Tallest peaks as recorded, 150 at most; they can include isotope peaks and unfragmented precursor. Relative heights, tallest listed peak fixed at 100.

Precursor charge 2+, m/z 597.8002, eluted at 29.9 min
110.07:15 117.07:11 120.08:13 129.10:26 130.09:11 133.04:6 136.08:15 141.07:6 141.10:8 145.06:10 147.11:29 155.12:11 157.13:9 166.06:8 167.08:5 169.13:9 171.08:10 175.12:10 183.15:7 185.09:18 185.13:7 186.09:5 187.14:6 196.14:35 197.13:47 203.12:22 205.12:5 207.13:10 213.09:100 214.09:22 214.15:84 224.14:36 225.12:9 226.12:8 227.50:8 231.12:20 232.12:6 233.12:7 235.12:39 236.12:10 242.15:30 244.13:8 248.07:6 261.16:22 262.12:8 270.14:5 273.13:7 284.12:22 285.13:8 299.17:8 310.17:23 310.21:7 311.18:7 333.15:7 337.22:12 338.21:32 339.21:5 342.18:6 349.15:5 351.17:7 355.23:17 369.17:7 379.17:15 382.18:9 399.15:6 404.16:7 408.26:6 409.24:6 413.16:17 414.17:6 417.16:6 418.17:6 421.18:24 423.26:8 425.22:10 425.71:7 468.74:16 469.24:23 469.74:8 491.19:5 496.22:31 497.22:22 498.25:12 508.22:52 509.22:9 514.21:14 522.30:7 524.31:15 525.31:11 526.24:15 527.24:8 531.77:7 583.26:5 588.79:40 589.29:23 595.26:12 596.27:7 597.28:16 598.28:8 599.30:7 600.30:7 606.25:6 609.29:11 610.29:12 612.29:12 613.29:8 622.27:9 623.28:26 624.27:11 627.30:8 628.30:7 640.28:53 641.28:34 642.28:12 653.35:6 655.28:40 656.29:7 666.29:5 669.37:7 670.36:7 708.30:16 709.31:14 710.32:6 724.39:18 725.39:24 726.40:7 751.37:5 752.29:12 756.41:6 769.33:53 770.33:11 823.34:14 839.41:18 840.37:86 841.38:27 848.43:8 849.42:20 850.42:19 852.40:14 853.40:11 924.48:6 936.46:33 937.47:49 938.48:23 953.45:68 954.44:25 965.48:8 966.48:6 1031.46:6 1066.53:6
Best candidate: QLLANFSC[Carbamidomethyl]NK (prob. 99%)
Formula: C51H83N15O16S; Calculated monoisotopic mass: 1193.5863 Da; Bonds covered: 9 of 9
Identified fragments:
840.37 y7
214.15 a2
953.45 y8
769.33 y6
508.22 y4
655.28 y5
588.79 precursor-H2O 2+
224.14 b2-H2O
338.21 b3-NH3
242.15 b2
147.11 y1
841.38 y7 isotope
129.10 y1-H2O
954.44 y8 isotope
421.18 y3
589.29 precursor-H2O 2+ isotope
261.16 y2
355.23 b3
823.34 y7-NH3
120.08 Imm-F
337.22 b3-H2O
770.33 y6 isotope
130.09 y1-NH3
509.22 y4 isotope
225.12 b2-NH3
244.13 y2-NH3
299.17 LAN internal
669.37 b6-H2O
522.30 b5-H2O
670.36 b6-NH3
404.16 y3-NH3
656.29 y5 isotope
333.15 ANF internal
756.41 b7-H2O
408.26 b4-H2O
409.24 b4-NH3
133.04 Imm-C(cam)
1066.53 y9
1031.46 b9-NH3
491.19 y4-NH3
349.15 NFS internal
339.21 b3-NH3 isotope

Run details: Species sampled: Bos taurus. Sample details: strain: Holstein; material: rumen epithelium. Cleaved with trypsin. The measurements used Q Exactive HF as the mass spectrometer and HCD for fragmentation.